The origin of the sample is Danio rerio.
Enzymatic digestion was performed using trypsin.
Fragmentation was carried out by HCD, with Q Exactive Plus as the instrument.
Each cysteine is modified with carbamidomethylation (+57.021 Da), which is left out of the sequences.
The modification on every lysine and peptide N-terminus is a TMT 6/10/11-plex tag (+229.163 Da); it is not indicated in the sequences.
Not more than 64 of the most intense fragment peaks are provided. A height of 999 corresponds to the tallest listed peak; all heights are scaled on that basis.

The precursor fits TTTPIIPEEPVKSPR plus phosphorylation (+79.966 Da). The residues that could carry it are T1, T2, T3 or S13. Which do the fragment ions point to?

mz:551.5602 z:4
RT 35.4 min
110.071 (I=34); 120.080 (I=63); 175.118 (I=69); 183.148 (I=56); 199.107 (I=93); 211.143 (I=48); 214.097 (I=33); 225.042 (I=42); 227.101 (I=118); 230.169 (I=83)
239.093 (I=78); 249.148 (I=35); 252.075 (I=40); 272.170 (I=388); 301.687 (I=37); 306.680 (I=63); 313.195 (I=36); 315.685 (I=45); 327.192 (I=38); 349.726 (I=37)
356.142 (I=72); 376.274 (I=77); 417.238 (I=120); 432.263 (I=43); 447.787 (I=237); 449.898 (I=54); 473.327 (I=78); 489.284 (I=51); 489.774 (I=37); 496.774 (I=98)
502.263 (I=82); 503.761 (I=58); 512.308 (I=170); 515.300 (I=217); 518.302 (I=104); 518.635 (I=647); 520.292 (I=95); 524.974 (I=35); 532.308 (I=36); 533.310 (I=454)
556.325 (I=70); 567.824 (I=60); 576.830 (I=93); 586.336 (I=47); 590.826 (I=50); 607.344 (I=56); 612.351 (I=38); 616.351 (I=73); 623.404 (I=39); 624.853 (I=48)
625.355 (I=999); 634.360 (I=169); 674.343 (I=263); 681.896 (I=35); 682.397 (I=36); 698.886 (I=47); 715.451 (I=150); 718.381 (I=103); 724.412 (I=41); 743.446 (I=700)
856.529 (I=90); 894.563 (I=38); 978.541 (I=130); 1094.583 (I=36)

The ions b3 at 533.310, y9^2 at 674.343 and b5 at 743.446 fit S13 and not T3. Judged by b3 at 533.310, y9^2 at 674.343 and b5 at 743.446, the fit is to S13 and not to T2. When tested against b3 at 533.310, y9^2 at 674.343 and b5 at 743.446, the placement at S13 holds and the placement at T1 does not. With the modification at S13, the peptide reads TTTPIIPEEPVKS[Phospho]PR.

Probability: 99%
Fragment assignments: 175.118 (y1) | 183.148 (int. PI-CO) | 199.107 (int. TP) | 211.143 (int. PI) | 227.101 (int. PE) | 230.169 (whole tag) | 272.170 (y2) | 349.726 (y4-H3PO4^2) | 356.142 (int. PEE) | 432.263 (b2) | 447.787 (y6-H3PO4^2) | 449.898 (y9^3) | 496.774 (y6^2) | 512.308 (y7-H3PO4^2) | 515.300 (b3-H2O) | 533.310 (b3) | 576.830 (y8-H3PO4^2) | 612.351 (b4-H2O) | 625.355 (y9-H3PO4^2) | 674.343 (y9^2) | 681.896 (y10-H3PO4^2) | 682.397 (y10-H3PO4^2 isotope) | 715.451 (a5) | 743.446 (b5) | 856.529 (b6) | 894.563 (y6-H3PO4)